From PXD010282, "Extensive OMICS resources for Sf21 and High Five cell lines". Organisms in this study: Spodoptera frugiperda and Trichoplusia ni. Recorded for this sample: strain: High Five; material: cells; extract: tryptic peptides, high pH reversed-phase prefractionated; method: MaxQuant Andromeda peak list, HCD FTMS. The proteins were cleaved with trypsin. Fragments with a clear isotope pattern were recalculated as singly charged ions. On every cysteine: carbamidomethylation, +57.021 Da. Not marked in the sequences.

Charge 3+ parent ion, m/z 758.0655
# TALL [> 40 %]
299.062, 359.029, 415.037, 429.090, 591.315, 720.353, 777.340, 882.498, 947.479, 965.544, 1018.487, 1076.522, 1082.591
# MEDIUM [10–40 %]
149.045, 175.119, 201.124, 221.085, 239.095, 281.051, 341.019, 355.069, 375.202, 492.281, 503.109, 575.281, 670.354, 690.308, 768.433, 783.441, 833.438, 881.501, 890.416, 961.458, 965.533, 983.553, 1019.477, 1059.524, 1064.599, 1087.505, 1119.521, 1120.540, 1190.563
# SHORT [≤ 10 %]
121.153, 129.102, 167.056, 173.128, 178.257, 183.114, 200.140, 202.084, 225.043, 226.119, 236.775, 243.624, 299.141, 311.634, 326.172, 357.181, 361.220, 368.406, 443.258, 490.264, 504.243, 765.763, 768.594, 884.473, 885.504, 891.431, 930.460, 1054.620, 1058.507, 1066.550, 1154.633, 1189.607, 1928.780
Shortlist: {"LERGDVLVTVATGALSDAEAER": 0.99}
PTMs: none
Elemental formula: C95H162N28O36
Calculated monoisotopic mass: 2271.1707 Da
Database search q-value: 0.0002
Protein match: Calpain-7-like isoform X1 (LOC113498687, A0A7E5W1U8)
Protein positions: 414-435
Species: Trichoplusia ni
Ion assignments: 175.119 is y_1, 243.624 is y_4-18^2, 375.202 is y_3, 492.281 is b_9^2, 504.243 is y_4, 575.281 is y_5, 670.354 is b_6, 690.308 is y_6, 777.340 is y_7, 783.441 is b_7, 882.498 is b_8, 890.416 is y_8, 961.458 is y_9, 965.544 is b_9-18, 983.553 is b_9, 1018.487 is y_10, 1064.599 is b_10-18, 1119.521 is y_11, 1190.563 is y_12